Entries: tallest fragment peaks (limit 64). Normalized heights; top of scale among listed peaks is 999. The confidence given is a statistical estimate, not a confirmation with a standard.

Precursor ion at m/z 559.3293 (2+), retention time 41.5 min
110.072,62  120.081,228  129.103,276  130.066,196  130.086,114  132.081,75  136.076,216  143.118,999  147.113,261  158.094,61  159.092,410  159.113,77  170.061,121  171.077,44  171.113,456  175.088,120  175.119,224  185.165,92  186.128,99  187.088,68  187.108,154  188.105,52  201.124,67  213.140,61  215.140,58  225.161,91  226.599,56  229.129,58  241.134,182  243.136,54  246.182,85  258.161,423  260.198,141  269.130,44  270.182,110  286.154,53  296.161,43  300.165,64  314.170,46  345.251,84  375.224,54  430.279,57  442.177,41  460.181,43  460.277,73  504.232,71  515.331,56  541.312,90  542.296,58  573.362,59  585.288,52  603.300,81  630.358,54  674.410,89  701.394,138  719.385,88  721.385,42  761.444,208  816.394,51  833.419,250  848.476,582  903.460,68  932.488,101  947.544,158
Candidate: GLVSSTLDVVK [0.99]
Theoretical neutral mass: 1116.6390 Da; Intensity explained: 41%; Backbone bonds with an ion: 9 of 10; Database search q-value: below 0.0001; Precursor neutral mass: 1116.644 Da; Stretches of unproven order: G1-L2
Matched peaks:
147.113,y1
246.182,y2
345.251,y3
460.277,y4
573.362,y5
674.410,y6
761.444,y7
848.476,y8
947.544,y9
171.113,b2
270.182,b3
129.103,y1-H2O
130.086,y1-NH3
143.118,a2
314.170,internal DVV

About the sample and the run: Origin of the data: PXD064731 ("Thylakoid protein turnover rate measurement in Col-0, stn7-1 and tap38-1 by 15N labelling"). The sample was prepared from Arabidopsis thaliana. Protease for the digest: trypsin. The peptide ions were fragmented by HCD; the mass spectrometer was Orbitrap Exploris 240.